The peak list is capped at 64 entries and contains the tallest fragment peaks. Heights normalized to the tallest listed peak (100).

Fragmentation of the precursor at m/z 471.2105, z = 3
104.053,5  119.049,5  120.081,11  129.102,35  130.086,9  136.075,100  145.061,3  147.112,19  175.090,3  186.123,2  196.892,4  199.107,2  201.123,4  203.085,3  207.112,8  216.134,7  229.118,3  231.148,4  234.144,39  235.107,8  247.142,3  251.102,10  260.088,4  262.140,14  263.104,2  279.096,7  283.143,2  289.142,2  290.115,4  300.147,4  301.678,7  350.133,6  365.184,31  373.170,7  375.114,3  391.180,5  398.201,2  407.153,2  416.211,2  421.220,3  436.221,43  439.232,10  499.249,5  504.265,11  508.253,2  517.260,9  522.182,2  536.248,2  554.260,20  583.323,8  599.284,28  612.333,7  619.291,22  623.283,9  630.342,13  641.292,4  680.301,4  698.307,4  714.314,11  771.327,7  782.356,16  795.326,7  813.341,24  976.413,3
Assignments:
ion	m/z
y1	147.112
y2	234.144
y3	365.184
y4	436.221
y5	599.284
y5++	300.147
y6	714.314
y7	771.327
b3	439.232
b4	554.260
b5	641.292
b6	698.307
b7	813.341
b8	976.413
y1-H2O	129.102
y1-NH3	130.086
y2-H2O	216.134
b3-H2O	421.220
b4-H2O	536.248
b5-H2O	623.283
b6-H2O	680.301
b7-H2O	795.326
SG internal	145.061
AM-CO internal	175.090
AM internal	203.085
YA-CO internal	207.112
YA internal	235.107
DY-CO internal	251.102
DSG internal	260.088
FD internal	263.104
DY internal	279.096
AMS internal	290.115
FDS internal	350.133
DSGD internal	375.114
FDSG internal	407.153
imm(M)	104.053
imm(F)	120.081
imm(Y)	136.075
Peptide call: KYFDSGDYAMSK, probability 99%
Modifications: none | Formula: C63H90N14O21S | Theoretical neutral mass: 1410.6126 Da | Mass error: -2.0 ppm | Organism: Sordaria macrospora | Residues whose order the peaks leave open: K1-F3
Probably mixed in: TGKETLYDLEDK, charge 3, m/z 471.24; its peaks: y2 262.140, y3 391.180, b4 416.211, y4 504.265, b5 517.260, y5 619.291, b6 630.342, y6 782.356

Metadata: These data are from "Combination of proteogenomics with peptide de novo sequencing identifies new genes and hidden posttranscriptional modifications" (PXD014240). Taxon: Sordaria macrospora. Conditions of this sample: strain: R19027 (wild type); genotype: wild type; genome: PRJNA391581; material: mycelium; time: 7 days; medium: BMM liquid medium; method: trypsin digestion, pH 8. Protease used: trypsin.